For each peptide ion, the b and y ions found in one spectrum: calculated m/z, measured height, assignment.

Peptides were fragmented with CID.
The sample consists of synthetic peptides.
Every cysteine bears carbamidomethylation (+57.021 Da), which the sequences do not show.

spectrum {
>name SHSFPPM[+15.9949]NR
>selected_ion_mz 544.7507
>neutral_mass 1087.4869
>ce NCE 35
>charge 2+
m/z|relative abundance|assignment
175.119|30|y1
225.098|519|b2
312.130|180|b3
315.655|10|y5²⁺
389.189|20|y6²⁺
400.673|40|b7²⁺
436.197|10|y3
457.695|50|b8²⁺
459.199|390|b4
501.235|100|y8²⁺
533.250|170|y4
556.251|20|b5
630.303|999|y5
653.304|20|b6
777.371|589|y6
800.340|50|b7
864.403|849|y7
914.383|40|b8
}

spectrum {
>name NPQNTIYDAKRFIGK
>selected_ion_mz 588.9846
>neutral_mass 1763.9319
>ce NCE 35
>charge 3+
m/z|relative abundance|assignment
340.162|64|b3
410.264|290|y7²⁺
467.777|32|y8²⁺
549.309|258|y9²⁺
555.252|32|b5
605.851|97|y10²⁺
656.375|161|y11²⁺
668.336|32|b6
713.396|999|y12²⁺
777.425|483|y13²⁺
781.410|32|b13²⁺
809.920|97|b14²⁺
819.520|258|y7
825.952|161|y14²⁺
946.427|32|b8
}

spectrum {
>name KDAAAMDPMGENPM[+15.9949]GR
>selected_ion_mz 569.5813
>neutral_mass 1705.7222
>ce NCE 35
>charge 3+
m/z|relative abundance|assignment
175.119|10|y1
232.140|70|y2
238.618|90|y4²⁺
244.129|20|b2
295.639|110|y5²⁺
315.166|30|b3
352.158|30|b7²⁺
360.161|40|y6²⁺
379.176|40|y3
386.203|40|b4
388.671|150|y7²⁺
400.684|120|b8²⁺
454.192|20|y8²⁺
457.241|110|b5
466.204|130|b9²⁺
476.229|669|y4
494.715|320|b10²⁺
502.718|999|y9²⁺
559.236|360|b11²⁺
560.232|649|y10²⁺
588.281|230|b6
590.271|320|y5
616.258|450|b12²⁺
625.752|80|y11²⁺
661.270|100|y12²⁺
664.784|20|b13²⁺
696.789|20|y13²⁺
703.308|639|b7
719.314|110|y6
732.307|60|y14²⁺
738.302|130|b14²⁺
766.813|20|b15²⁺
776.336|430|y7
789.821|40|y15²⁺
800.361|100|b8
907.376|30|y8
931.401|200|b9
988.423|50|b10
1004.429|30|y9
1117.465|50|b11
1231.508|40|b12
}

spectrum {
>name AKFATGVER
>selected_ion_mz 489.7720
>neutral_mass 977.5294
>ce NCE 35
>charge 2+
m/z|relative abundance|assignment
175.119|60|y1
200.139|210|b2
304.162|40|y2
347.208|110|b3
403.230|20|y3
418.245|80|b4
454.253|90|y8²⁺
460.251|150|y4
519.293|40|b5
561.299|180|y5
632.336|320|y6
779.405|999|y7
804.425|60|b8
}

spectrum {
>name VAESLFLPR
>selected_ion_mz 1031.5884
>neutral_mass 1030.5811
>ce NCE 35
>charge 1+
m/z|relative abundance|assignment
300.155|10|b3
385.256|30|y3
500.271|70|b5
532.324|60|y4
645.408|50|y5
647.340|50|b6
732.440|999|y6
760.424|40|b7
857.477|10|b8
861.483|50|y7
932.520|30|y8
}

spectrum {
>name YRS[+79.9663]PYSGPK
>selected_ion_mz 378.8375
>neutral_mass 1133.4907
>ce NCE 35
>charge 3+
m/z|relative abundance|assignment
147.113|20|y1
194.613|110|y4²⁺
244.166|160|y2
292.615|10|b4²⁺
301.187|330|y3
320.172|160|b2
324.671|490|y6²⁺
388.219|999|y4
417.663|100|b6²⁺
446.173|30|b7²⁺
486.221|80|y8²⁺
487.170|230|b3
494.700|30|b8²⁺
551.282|50|y5
584.223|10|b4
648.335|40|y6
747.286|20|b5
}

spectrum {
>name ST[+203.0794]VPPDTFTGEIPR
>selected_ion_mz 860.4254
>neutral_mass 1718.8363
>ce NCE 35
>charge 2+
m/z|relative abundance|assignment
272.172|10|y2
385.256|20|y3
491.235|20|b3
615.312|999|y11²⁺
664.846|80|y12²⁺
672.367|10|y6
816.909|20|y13²⁺
819.436|20|y7
920.484|10|y8
1132.563|40|y10
1229.616|210|y11
}

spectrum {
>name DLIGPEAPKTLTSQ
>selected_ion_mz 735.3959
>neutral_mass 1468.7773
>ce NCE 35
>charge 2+
m/z|relative abundance|assignment
229.118|80|b2
234.108|100|y2
335.156|70|y3
342.202|100|b3
399.224|110|b4
448.240|20|y4
536.288|400|y10²⁺
549.288|40|y5
564.798|509|y11²⁺
568.322|10|b11²⁺
618.845|30|b12²⁺
621.340|689|y12²⁺
625.319|60|b6
662.361|140|b13²⁺
677.383|80|y6
696.356|539|b7
774.436|999|y7
845.473|210|y8
921.504|30|b9
974.515|30|y9
1022.552|40|b10
1071.568|470|y10
1128.589|759|y11
1135.636|250|b11
1236.683|390|b12
1241.674|20|y12
1323.715|260|b13
}

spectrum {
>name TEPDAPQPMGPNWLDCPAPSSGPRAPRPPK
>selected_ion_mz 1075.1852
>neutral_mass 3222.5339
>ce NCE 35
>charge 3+
m/z|relative abundance|assignment
514.214|51|b5
623.854|103|y12²⁺
707.899|51|y14²⁺
739.326|51|b7
787.915|538|y15²⁺
845.428|26|y16²⁺
901.970|26|y17²⁺
995.010|51|y18²⁺
1100.558|128|y20²⁺
1129.068|205|y21²⁺
1194.589|26|y22²⁺
1235.536|51|b12
1243.115|846|y23²⁺
1307.144|51|y24²⁺
1355.671|999|y25²⁺
1391.189|103|y26²⁺
1448.703|51|y27²⁺
1497.229|205|y28²⁺
1574.822|26|y15
1649.726|51|b15
}

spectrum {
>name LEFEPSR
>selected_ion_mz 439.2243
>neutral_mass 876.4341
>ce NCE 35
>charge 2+
m/z|relative abundance|assignment
243.134|470|b2
318.161|50|y5²⁺
359.204|200|y3
382.682|20|y6²⁺
390.202|50|b3
488.246|120|y4
519.245|80|b4
616.298|20|b5
635.315|999|y5
764.357|30|y6
}

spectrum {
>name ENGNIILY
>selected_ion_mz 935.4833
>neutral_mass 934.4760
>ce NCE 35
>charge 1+
m/z|relative abundance|assignment
295.165|20|y2
408.249|50|y3
415.157|20|b4
521.333|90|y4
528.241|200|b5
635.376|20|y5
641.325|450|b6
692.398|30|y6
754.409|999|b7
}

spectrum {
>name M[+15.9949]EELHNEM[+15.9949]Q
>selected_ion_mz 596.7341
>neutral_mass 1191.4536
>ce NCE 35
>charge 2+
m/z|relative abundance|assignment
277.085|207|b2
294.112|264|y2
406.128|207|b3
423.154|38|y3
450.182|94|b7²⁺
458.695|38|y7²⁺
519.212|151|b4
523.216|57|y8²⁺
523.700|999|b8²⁺
537.197|151|y4
656.271|226|b5
674.256|245|y5
770.314|189|b6
787.340|207|y6
899.356|490|b7
916.383|245|y7
1045.426|38|y8
1046.392|942|b8
}

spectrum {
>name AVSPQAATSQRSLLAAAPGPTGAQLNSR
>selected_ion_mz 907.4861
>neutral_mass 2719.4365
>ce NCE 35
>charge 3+
m/z|relative abundance|assignment
376.194|10|y3
472.251|30|y9²⁺
489.278|10|y4
549.289|519|y11²⁺
584.807|90|y12²⁺
617.337|30|y5
620.326|20|y13²⁺
655.844|60|y14²⁺
688.374|20|y6
705.889|30|b14²⁺
712.386|10|y15²⁺
741.407|80|b15²⁺
745.395|50|y7
768.928|50|y16²⁺
776.926|260|b16²⁺
812.444|849|y17²⁺
813.410|270|b9
846.443|40|y8
860.971|50|b18²⁺
889.481|130|b19²⁺
890.495|70|y18²⁺
943.496|110|y9
954.524|20|y19²⁺
988.532|10|b21²⁺
998.040|20|y20²⁺
1000.517|70|y10
1048.564|10|y21²⁺
1052.561|30|b23²⁺
1084.083|20|y22²⁺
1097.570|999|y11
1116.590|10|b24²⁺
1168.607|90|y12
1173.132|20|b25²⁺
1230.154|20|b26²⁺
1232.157|20|y25²⁺
1239.644|30|y13
1275.673|10|y26²⁺
1297.686|10|b13
1310.681|20|y14
1552.844|20|b16
1623.881|120|y17
}